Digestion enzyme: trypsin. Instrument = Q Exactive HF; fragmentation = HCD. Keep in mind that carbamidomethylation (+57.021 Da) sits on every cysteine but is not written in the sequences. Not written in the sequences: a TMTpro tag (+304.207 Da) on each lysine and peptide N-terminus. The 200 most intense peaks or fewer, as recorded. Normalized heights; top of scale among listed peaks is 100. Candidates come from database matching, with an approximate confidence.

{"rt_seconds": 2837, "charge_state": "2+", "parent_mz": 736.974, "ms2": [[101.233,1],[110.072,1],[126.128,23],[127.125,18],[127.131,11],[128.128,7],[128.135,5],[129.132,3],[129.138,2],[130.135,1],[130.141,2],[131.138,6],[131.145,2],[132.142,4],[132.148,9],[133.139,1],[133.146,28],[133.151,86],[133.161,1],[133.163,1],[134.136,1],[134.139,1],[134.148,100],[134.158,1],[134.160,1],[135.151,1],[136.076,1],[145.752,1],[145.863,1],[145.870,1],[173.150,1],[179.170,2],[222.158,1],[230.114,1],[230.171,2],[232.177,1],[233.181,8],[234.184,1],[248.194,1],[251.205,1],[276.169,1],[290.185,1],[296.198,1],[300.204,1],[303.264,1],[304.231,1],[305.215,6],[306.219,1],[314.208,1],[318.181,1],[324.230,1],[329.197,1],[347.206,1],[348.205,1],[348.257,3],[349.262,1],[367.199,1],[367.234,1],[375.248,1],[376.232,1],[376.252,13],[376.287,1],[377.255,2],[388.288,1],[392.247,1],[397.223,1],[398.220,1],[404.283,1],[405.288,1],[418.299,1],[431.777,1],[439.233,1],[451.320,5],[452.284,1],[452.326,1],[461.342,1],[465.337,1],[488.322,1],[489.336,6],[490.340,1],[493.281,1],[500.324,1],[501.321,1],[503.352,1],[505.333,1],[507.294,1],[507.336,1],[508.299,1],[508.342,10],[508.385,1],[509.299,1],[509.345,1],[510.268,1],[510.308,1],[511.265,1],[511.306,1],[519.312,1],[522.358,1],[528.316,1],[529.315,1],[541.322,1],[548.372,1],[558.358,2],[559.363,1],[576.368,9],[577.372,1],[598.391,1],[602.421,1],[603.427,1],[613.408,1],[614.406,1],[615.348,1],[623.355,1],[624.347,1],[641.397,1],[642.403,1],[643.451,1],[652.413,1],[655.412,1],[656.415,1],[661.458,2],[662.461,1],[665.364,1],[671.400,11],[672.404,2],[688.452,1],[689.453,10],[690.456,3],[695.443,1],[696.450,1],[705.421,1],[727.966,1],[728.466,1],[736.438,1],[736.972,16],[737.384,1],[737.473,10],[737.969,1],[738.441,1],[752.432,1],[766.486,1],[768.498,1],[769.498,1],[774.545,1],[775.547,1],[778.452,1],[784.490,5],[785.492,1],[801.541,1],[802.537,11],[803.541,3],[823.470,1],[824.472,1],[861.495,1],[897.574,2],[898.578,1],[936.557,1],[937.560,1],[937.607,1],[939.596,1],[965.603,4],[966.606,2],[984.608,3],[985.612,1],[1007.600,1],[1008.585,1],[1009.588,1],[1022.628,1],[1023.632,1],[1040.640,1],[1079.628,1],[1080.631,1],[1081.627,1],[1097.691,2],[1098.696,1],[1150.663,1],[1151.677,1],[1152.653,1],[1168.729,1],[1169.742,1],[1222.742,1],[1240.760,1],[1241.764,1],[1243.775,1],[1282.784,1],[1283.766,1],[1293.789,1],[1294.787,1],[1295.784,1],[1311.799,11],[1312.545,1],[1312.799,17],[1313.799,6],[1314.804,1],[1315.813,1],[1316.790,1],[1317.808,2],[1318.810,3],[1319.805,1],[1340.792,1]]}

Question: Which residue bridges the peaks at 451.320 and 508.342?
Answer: A gap of 57.022 fits glycine (G), residue mass 57.021.

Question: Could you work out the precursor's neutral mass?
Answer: A neutral mass of 1471.933 Da follows from (m/z − 1.00728) × 2.

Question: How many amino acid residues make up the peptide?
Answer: The peptide is 8 residues long.

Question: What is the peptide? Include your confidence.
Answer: ALSLIYGK
Confidence: 99%

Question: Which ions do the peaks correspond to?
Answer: y1 = 451.32, y2 = 508.34, y3 = 671.40, y4 = 784.49, y5 = 897.57, y6 = 984.61, y7 = 1097.69, b1 = 376.25, b2 = 489.34, b3 = 576.37, b4 = 689.45, b5 = 802.54, b6 = 965.60, b7 = 1022.63, b3-H2O = 558.36, a1 = 348.26, a2 = 461.34, a3 = 548.37, a4 = 661.46, a5 = 774.55, a6 = 937.61, precursor-H2O(2+) = 727.97, precursor(2+) = 736.97, int(LSL-H2O) = 296.20, int(LSL) = 314.21, immonium Y = 136.08, cleaved tag = 305.22, reporter = 126.13, reporter = 127.13, reporter = 127.13, reporter = 128.13, reporter = 128.14, reporter = 129.13, reporter = 129.14, reporter = 130.14, reporter = 130.14, reporter = 131.14, reporter = 131.15, reporter = 132.14, reporter = 132.15, reporter = 133.14, reporter = 133.15, reporter = 133.15, reporter = 134.15, reporter = 134.16, reporter = 134.16, reporter = 135.15, cleaved tag iso1 = 306.22, a1 iso1 = 349.26, b1 iso1 = 377.26, y1 iso1 = 452.33, b2 iso1 = 490.34, y2 iso1 = 509.35, b3-H2O iso1 = 559.36, b3 iso1 = 577.37, a4 iso1 = 662.46, y3 iso1 = 672.40, b4 iso1 = 690.46, precursor-H2O(2+) iso1 = 728.47, precursor(2+) iso1 = 737.47, precursor(2+) iso2 = 737.97, a5 iso1 = 775.55, y4 iso1 = 785.49, b5 iso1 = 803.54, y5 iso1 = 898.58, b6 iso1 = 966.61, y6 iso1 = 985.61, b7 iso1 = 1023.63, y7 iso1 = 1098.70

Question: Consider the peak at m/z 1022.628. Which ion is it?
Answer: It is b7 at m/z 1022.628: the first 7 residues (ALSLIYG), charge 1+.

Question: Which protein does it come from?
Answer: Tyrosine-protein kinase ZAP-70 (ZAP70, P43403), residues 199 to 206.